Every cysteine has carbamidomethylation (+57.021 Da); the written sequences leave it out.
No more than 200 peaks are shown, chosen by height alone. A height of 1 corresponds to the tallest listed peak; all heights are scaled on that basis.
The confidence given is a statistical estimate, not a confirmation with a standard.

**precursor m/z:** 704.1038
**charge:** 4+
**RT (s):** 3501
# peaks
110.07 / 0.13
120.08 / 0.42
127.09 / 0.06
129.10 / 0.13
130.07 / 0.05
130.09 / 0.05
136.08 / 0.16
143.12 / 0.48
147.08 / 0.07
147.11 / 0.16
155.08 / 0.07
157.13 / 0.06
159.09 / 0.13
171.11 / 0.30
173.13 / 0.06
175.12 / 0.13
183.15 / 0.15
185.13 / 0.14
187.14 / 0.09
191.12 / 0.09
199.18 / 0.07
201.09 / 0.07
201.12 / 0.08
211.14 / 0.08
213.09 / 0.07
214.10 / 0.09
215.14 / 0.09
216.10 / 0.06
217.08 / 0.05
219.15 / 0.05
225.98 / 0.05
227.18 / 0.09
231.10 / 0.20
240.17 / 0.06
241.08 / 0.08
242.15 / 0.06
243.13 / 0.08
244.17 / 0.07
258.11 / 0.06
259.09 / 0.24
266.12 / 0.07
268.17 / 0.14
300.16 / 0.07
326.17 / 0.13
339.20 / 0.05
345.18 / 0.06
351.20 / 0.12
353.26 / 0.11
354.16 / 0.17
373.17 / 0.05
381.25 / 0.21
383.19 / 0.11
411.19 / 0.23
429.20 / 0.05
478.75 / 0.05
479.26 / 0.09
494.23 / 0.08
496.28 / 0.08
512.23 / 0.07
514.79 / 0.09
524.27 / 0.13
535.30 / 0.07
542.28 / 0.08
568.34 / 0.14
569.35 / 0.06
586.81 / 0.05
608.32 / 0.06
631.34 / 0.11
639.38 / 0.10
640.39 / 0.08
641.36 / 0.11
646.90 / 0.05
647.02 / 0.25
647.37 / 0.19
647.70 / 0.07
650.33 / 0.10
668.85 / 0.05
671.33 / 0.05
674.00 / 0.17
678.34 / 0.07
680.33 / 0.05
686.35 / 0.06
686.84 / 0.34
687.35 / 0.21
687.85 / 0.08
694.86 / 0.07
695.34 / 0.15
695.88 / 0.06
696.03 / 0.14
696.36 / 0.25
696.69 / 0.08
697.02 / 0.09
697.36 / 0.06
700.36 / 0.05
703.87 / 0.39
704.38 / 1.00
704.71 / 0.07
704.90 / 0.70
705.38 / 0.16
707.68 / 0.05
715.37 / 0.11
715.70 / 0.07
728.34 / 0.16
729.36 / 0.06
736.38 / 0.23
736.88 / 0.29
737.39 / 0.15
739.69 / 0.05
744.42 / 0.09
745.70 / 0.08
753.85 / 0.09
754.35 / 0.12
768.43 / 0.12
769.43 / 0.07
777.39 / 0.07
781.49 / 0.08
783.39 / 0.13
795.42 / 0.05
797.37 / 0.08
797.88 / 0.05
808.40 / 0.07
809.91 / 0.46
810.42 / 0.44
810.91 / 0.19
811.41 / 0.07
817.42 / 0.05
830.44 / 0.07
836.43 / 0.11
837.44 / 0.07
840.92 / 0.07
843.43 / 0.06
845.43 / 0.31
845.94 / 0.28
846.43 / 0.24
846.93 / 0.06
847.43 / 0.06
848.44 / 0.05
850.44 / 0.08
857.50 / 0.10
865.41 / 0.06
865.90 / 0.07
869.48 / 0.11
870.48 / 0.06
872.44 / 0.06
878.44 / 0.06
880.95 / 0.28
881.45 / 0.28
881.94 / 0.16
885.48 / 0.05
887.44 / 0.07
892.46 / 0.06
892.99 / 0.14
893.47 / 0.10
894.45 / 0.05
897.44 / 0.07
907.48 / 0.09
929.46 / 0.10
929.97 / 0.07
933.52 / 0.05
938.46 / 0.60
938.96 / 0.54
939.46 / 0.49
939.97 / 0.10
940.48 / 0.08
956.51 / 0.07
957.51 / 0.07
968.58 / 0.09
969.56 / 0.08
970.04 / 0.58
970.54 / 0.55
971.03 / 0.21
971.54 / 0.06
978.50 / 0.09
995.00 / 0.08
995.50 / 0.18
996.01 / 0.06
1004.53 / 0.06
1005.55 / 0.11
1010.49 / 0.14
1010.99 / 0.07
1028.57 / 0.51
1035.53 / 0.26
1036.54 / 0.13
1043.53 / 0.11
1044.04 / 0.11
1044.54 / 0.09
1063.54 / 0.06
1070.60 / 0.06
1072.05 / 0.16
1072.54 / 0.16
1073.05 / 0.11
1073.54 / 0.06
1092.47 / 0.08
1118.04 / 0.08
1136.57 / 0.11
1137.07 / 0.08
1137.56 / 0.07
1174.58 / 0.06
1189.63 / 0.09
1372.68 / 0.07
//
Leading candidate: EELGIEGPIDAAFVCEDHHIAHLIK
Confidence in the match: secure, 99%
Close rivals: none found
Modifications: only the fixed ones
Elemental formula: C125H193N33O39S
Mass error: +0.2 ppm
Explained intensity: 37%
Neutral mass: 2812.386 Da
Order taken from the database: L3-G4, C15-D17, H18-H22
Fragment matches: y16++ (938.46), y16++ isotope (938.96), y16++ 2nd isotope (939.46), y13++ (809.91), y13++ isotope (810.42), Imm-F (120.08), y11++ (686.84), y14++ (845.43), y15++ (880.95), y15++ isotope (881.45), y14++ isotope (845.94), y18+++ isotope (696.36), b2 (259.09), y12++ (736.38), b4-H2O (411.19), a2 (231.10), y13++ 2nd isotope (810.91), y17++ isotope (995.50), b3-H2O (354.16), b7 (728.34), y1 (147.11), y19++ (1072.05), int GPI (268.17), y18+++ (696.03), y1-H2O (129.10), b5-H2O (524.27), Imm-H (110.07), int PID (326.17), y18++ (1043.53), y14-H2O++ (836.43), y20++ (1136.57), int GPID (383.19), y18++ isotope (1044.04), y16-H2O++ (929.46), y16++ 3rd isotope (939.97), y18++ 2nd isotope (1044.54), y3++ (187.14), y8 (968.58), y18+++ 3rd isotope (697.02), y20++ isotope (1137.07), b2-H2O (241.08), y18+++ 2nd isotope (696.69), y17++ (995.00), b5 (542.28), y11-NH3++ (678.34), int ELG (300.16), y11 (1372.68), y13++ 3rd isotope (811.41), y16-H2O++ isotope (929.97), y20++ 2nd isotope (1137.56), int DAA (258.11), y15-NH3++ (872.44), y19-NH3++ (1063.54), y1-NH3 (130.09), b6 (671.33), b4 (429.20)
Another precursor seems to contribute: AFGQM(+15.99)LLDVELR (2+), giving y1 (175.12), y5 (631.34), y6 (744.42), b7 (777.39), y10 (1189.63)

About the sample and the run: Organism of origin: Scophthalmus maximus. Sample details: material: liver lipid droplets; time: 48 hours post-injection; treatment: PBS injection (control). Protease: trypsin. Instrument: Q Exactive HF; fragmentation: HCD.